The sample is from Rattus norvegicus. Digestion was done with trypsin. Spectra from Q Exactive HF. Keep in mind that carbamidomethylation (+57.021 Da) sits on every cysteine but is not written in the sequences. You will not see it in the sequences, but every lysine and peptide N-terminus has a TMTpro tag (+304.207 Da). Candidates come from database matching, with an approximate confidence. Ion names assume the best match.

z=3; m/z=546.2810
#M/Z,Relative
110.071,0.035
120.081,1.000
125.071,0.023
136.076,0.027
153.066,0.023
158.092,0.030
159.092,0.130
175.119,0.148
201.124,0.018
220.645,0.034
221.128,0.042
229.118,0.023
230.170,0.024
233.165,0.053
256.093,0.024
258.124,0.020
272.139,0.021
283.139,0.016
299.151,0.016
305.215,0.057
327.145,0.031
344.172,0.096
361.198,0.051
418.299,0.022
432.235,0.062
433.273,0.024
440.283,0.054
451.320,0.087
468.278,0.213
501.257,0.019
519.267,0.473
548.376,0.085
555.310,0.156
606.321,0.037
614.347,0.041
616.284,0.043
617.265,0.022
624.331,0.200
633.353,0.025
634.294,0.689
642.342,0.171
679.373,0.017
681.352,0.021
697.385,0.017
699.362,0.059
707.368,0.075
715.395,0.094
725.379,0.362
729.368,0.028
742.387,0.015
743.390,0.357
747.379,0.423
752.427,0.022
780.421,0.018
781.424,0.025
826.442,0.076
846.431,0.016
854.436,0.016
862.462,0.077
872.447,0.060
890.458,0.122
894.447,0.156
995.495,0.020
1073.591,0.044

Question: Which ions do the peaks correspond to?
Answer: 175.12 = y1 +R, 361.20 = y2 +W, 432.24 = y3 +A, 519.27 = y4 +S, 634.29 = y5 +D, 747.38 = y6 +L, 894.45 = y7 +F, 995.50 = y8 +T, 468.28 = b1 +Y, 555.31 = b2 +S, 642.34 = b3 +S, 743.39 = b4 +T, 890.46 = b5 +F, 158.09 = y1-NH3, 344.17 = y2-NH3, 501.26 = y4-H2O, 616.28 = y5-H2O, 617.27 = y5-NH3, 729.37 = y6-H2O, 624.33 = b3-H2O, 725.38 = b4-H2O, 872.45 = b5-H2O, 440.28 = a1, 614.35 = a3, 715.40 = a4, 862.46 = a5, 201.12 = internal LD-CO, 229.12 = internal LD, 258.12 = internal AW, 120.08 = immonium F, 136.08 = immonium Y, 159.09 = immonium W, 305.22 = cleaved tag

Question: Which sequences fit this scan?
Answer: YSSTFLDSAWR - high, 99%

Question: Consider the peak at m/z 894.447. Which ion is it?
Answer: That peak, m/z 894.447, is y7: the last 7 residues (FLDSAWR), charge 1+.